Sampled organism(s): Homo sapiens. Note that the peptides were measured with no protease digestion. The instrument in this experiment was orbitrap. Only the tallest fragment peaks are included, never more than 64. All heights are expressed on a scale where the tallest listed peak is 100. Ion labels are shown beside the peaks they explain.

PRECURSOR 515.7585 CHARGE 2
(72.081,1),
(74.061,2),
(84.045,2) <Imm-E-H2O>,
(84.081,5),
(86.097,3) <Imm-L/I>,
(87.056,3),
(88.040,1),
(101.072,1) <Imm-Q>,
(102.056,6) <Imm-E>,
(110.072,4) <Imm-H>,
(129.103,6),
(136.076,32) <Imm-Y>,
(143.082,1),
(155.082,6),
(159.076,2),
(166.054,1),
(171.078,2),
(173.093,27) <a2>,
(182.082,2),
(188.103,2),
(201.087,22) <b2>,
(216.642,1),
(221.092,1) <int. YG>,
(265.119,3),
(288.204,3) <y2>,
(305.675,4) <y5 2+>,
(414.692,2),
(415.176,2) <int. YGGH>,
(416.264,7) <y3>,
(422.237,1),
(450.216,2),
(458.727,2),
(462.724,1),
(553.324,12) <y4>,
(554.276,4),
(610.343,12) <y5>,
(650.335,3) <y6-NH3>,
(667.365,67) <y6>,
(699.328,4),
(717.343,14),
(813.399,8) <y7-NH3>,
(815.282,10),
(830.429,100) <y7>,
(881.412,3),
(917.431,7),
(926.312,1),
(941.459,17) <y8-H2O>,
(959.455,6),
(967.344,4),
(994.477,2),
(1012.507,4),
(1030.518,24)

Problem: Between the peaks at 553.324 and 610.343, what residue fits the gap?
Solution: Observed difference: 57.019. Matching residue: glycine (G). Residue mass: 57.021.

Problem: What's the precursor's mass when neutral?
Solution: 1029.502 Da. Working: subtract the proton mass 1.00728 from the m/z, then multiply by 2.

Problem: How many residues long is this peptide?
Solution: Number of residues: 9.

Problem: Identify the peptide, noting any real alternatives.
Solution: AEYGGHQRL
Reliability: 0.99

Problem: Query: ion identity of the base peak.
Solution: m/z 830.429 is labelled y7, which refers to the last 7 residues (YGGHQRL), charge 1+.

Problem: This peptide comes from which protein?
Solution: 1,4-alpha-glucan-branching enzyme (GBE1, Q04446), residues 655 to 663.